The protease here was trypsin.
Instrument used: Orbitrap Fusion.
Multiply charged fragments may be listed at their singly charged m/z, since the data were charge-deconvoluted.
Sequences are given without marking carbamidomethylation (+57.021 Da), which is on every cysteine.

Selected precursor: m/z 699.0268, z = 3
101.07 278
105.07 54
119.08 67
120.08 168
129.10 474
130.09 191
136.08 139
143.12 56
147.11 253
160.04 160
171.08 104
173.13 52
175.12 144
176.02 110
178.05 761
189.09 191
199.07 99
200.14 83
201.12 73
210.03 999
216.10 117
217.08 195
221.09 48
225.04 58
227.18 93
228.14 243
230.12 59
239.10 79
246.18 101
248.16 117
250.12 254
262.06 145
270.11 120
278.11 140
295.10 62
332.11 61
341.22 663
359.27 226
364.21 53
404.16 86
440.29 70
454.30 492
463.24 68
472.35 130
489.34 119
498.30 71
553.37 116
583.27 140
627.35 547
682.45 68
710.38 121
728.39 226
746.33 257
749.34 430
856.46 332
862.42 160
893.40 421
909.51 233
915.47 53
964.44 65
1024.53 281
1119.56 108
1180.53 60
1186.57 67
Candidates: {"LRDLETQSQDGTFDKLTK": "99%"}
PTMs: none
Elemental formula: C89H147N25O33
Error: -0.4 ppm
Cleavages seen: 9 of 17
Order taken from the database: L1-L4, S8-Q9, G11-D14, K15-L16
Assignments: 101.07: immonium Q, 120.08: immonium F, 129.10: y1-H2O, 130.09: y1-NH3, 147.11: y1, 248.16: y2, 463.24: b8-H2O 2+, 489.34: y4, 498.30: b4, 627.35: b5, 710.38: b6-H2O, 728.39: b6, 856.46: b7, 909.51: y8, 915.47: b16-H2O 2+, 1024.53: y9, 1186.57: b10